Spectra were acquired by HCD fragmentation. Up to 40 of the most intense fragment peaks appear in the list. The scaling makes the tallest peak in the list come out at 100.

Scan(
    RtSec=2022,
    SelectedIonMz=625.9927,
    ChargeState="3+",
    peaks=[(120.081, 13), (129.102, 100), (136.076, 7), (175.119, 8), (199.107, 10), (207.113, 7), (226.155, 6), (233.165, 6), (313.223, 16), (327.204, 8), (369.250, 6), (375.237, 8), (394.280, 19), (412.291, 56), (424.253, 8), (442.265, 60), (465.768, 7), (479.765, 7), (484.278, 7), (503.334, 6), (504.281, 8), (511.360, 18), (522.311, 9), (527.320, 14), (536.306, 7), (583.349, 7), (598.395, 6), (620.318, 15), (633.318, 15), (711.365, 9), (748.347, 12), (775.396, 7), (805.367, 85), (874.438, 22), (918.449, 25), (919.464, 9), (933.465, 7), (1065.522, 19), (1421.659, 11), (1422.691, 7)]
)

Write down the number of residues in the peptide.
It has 16 residues.

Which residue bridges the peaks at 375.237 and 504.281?
The gap comes to 129.044. The residue that fits is glutamate (E), residue mass 129.043.

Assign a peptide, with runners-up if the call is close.
KPTKPMQFLGDEETVR [confident]

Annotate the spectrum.
120.081 = imm(F) | 175.119 = y1 | 199.107 = internal PT | 226.155 = b2 | 327.204 = b3 | 375.237 = y3 | 424.253 = internal PTKP | 479.765 = b8++ | 504.281 = y4 | 536.306 = b9++ | 620.318 = prec-NH3+++ | 633.318 = y5 | 748.347 = y6 | 775.396 = y13++ | 805.367 = y7 | 874.438 = y15++ | 918.449 = y8 | 1065.522 = y9 | 1421.659 = y12

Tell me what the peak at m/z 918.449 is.
m/z 918.449 is due to y8, that is, the last 8 residues (LGDEETVR), charge 1+.

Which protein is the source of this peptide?
Phosphoglycerate mutase 2 (PGAM2, P15259), residues 225 to 240.

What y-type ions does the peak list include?
y1, y3, y4, y5, y6, y7, y8, y9, y12, y13 and y15.

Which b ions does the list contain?
b2, b3, b8 and b9.